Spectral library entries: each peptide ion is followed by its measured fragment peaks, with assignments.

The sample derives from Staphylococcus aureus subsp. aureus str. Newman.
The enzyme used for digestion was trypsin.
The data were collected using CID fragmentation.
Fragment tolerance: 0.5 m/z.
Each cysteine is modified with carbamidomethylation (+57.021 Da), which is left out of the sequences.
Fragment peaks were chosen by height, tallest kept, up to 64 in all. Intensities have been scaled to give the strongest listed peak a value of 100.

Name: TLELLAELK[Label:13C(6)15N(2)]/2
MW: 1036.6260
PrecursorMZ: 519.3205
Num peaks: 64
173.04 5
187.08 25 a2
201.10 7
213.16 2
215.06 17 b2
268.22 4 y2
282.13 25
283.24 3
300.15 13
344.16 9 b3
381.33 3
385.26 13
386.32 2
395.25 3
397.25 5 y3
412.65 3
413.28 19
414.37 3
418.91 17
439.28 2 b4-H2O
442.62 3
452.37 2
457.29 7 b4
462.09 2
468.25 22 y4
470.16 2
496.32 5
501.21 7
502.14 2
507.45 3
509.95 35 prec-H2O^2
552.41 4 b5-H2O
567.37 9
568.36 2
570.39 6 b5
580.71 2
581.40 14 y5
587.63 8
615.48 5
620.01 6
623.44 6 b6-H2O
624.43 89
625.45 23
641.41 4 b6
656.55 2
664.12 3
693.53 3
694.51 26 y6
707.49 4
736.85 3
737.53 43
738.47 13
751.44 2
770.47 4 b7
805.59 2 y7-H2O
822.57 11
823.57 100 y7
835.58 3
836.56 37
837.60 9
882.53 4
883.63 5 b8
923.62 8
924.68 2
Posterior probability: 99%

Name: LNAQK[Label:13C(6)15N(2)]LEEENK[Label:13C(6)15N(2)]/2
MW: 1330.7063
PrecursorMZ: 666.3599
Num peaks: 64
228.16 8 b2
269.15 14 y2
299.17 10 b3
380.31 10 y3-H2O
398.34 11 y3
427.24 9 b4
497.38 8
509.33 12 y4-H2O
527.34 22 y4
546.53 7 b5-NH3
552.76 63 y9^2
563.32 8 b5
567.43 25
592.47 10
593.39 13
601.15 9
602.18 8
609.89 53 y10^2
613.86 8
615.27 7
619.47 7
621.48 7
622.51 7
630.45 7
631.41 8
636.75 82
637.44 29
638.40 15
639.57 9
640.42 9
641.60 7
648.54 71
649.45 20
651.42 11
654.25 8
655.55 7
656.62 54 y5
657.60 100 prec-H2O^2
658.54 11
676.55 10 b6
738.87 11
768.69 9
769.50 55 y6
770.59 10 y6 isotope
788.62 19 b7-NH3
797.47 7
805.62 18 b7
837.68 7
873.68 36
904.44 9
905.60 35 y7
906.66 9 y7 isotope
921.24 10
930.34 9
934.66 25 b8
1016.69 9 y8-NH3
1033.74 13 y8
1063.68 33 b9
1064.77 7 b9 isotope
1087.67 8 y9-NH3
1104.83 19 y9
1160.77 8 b10-NH3
1177.59 9 b10
1178.79 16
Posterior probability: 99%

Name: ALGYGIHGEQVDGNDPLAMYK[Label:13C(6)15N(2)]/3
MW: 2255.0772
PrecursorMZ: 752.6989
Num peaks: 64
318.33 10 y2
449.30 8 y3
520.42 7 y4
549.51 10
563.47 18 b11^2
596.58 9
616.05 6 y11^2
620.95 18 b12^2
631.94 8
649.52 9 b13^2
685.77 6
688.55 9
691.64 10 y19^3
696.40 6
697.29 16
698.11 6
702.99 18
704.58 18
728.78 8
730.58 33 y6
731.88 56
734.37 7
735.48 17
738.08 24
741.08 17
743.91 31 y13^2
744.61 7
826.08 20
827.59 8 y7-H2O
828.67 49
829.74 17
841.72 7 y15^2
845.57 12 y7
848.50 6
854.29 11
860.26 7
869.43 7
886.45 11
887.15 7
895.54 8 b18-H2O^2
898.38 9 y16^2 or b9
904.86 14 b18^2
926.76 23 y17^2
934.26 7
941.75 20
942.69 7
951.04 8
959.70 8 y8
960.82 9
961.91 13
970.28 23 b19^2
1007.94 16
1016.65 17 y9
1017.64 7 y9 isotope
1026.74 11 b10
1027.85 22
1028.63 13
1036.81 100 y19^2
1037.92 6
1051.86 7 b20^2
1104.88 6
1125.80 9 b11
1131.74 21 y10
1132.70 7 y10 isotope
Posterior probability: 99%

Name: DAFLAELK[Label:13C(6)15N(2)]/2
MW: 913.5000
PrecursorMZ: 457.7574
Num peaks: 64
141.09 2
155.19 2
159.01 15 a2
185.17 2
187.00 20 b2
261.17 2
268.14 7 y2
275.18 2
288.11 5
289.11 15
305.04 2
316.14 4 b3-H2O
334.11 32 b3
344.83 2
364.66 32 y6^2
379.28 3 y3-H2O
388.43 2
397.26 11 y3
400.46 2
413.30 2
414.28 2
419.24 3 a4
428.54 2
429.31 7 b4-H2O
430.36 3 b4-H2O isotope
435.26 2
436.50 3
438.18 2
439.26 7
440.21 8
441.49 2
442.63 3
443.60 2
445.58 4
447.20 21 b4
448.61 18 prec-H2O^2
467.42 4
468.32 48 y4
481.24 5
498.35 2
500.33 2
518.34 9 b5
529.24 2
534.94 9
541.34 2
549.42 2
558.47 3
561.37 2
565.51 9
580.47 8
581.43 77 y5
619.64 2
620.95 4
629.10 5
630.00 5
647.38 6 b6
688.39 2
727.59 11
728.48 100 y6
729.10 6
742.53 2
760.37 5 b7
775.40 2
776.48 2
Posterior probability: 99%

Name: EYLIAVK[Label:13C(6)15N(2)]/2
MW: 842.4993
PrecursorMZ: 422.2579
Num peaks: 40
155.15 3 y1
227.23 1
247.11 1
254.21 6 y2
275.01 1
276.22 3 y5^2
293.24 1
321.64 1
324.20 5
325.24 100 y3
326.22 1
348.24 1
360.24 2
364.25 1
367.81 1
378.70 2
386.69 1
387.45 1
388.22 17 b3-H2O
404.38 3
410.25 3
413.18 30 prec-H2O^2
434.35 2
437.42 1
438.36 15 y4
472.11 3
473.29 29
474.29 1
484.50 1
501.25 73 b4-H2O
502.20 4 b4-H2O isotope
508.25 2
509.48 2
519.02 3
524.98 2
551.56 6 y5
572.32 12 b5-H2O
588.58 1
643.31 1
671.39 8 b6-H2O
Posterior probability: 99%